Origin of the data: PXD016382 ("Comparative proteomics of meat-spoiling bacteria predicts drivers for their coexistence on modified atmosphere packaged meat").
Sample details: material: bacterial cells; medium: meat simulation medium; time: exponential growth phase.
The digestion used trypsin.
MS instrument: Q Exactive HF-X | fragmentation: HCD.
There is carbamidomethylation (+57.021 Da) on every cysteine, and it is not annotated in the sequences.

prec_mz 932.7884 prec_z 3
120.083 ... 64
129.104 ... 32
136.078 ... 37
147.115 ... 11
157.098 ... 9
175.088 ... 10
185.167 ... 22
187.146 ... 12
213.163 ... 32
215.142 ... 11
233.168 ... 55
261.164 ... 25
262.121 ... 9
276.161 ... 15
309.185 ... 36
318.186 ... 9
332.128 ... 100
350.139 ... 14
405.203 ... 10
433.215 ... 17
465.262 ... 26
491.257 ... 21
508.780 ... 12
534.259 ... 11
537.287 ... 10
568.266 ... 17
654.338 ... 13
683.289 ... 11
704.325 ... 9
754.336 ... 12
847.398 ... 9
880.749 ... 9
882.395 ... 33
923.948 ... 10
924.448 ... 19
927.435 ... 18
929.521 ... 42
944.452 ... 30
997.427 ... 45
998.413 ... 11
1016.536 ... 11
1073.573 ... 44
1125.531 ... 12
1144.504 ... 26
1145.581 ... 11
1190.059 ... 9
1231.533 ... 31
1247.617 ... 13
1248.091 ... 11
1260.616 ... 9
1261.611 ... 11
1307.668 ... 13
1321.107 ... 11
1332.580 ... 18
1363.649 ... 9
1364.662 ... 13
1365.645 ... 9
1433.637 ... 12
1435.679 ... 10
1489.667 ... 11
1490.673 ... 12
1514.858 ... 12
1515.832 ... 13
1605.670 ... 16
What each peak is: 120.083: imm F; 1073.573: y10+; 929.521: y8+; 136.078: imm Y; 882.395: b16-NH3++; 129.104: a2+; 465.262: y8++; 654.338: y12++; 1307.668: y12+; 1490.673: b13+ 13C; 1125.531: y20++; 508.780: y9++; 1016.536: y9+; 147.115: y1+; 1489.667: b13+; 537.287: y10++; 880.749: y23+++; 157.098: b2+; 1190.059: y21++
ID: GVFNEEDEHYLGVYAGSPTEEGLRK
Confidence: strong, 90%
Runners-up: nothing close
Theoretical neutral mass: 2795.3039 Da
Precursor mass error: +14.1 ppm
Residues whose order the peaks leave open: G1-V2, F3-N4, E6-V13, Y14-A15, P18-R24